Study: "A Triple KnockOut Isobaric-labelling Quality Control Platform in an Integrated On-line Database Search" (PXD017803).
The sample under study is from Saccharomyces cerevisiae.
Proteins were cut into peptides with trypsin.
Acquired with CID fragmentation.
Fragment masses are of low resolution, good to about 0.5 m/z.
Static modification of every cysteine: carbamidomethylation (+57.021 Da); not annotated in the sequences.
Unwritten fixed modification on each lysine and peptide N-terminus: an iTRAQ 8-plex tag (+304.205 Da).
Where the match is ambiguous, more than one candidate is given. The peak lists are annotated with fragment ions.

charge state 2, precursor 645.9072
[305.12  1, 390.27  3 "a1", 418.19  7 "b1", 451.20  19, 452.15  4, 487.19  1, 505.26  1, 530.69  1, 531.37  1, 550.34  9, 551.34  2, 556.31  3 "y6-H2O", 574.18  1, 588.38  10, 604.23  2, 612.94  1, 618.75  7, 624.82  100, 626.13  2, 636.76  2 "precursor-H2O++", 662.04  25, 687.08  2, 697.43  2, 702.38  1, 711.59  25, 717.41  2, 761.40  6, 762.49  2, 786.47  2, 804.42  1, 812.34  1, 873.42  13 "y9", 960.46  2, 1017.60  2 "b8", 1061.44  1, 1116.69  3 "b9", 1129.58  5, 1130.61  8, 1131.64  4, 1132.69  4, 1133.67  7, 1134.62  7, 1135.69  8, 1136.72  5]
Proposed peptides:
- ISVISGVGVR - very likely
Share of listed intensity explained: 11%; Bond coverage: 3 of 9; Protein: Elongator complex protein 3 (ELP3, Q02908); Location: 529-538; Organism: Saccharomyces cerevisiae; Stretches of unproven order: S2-G8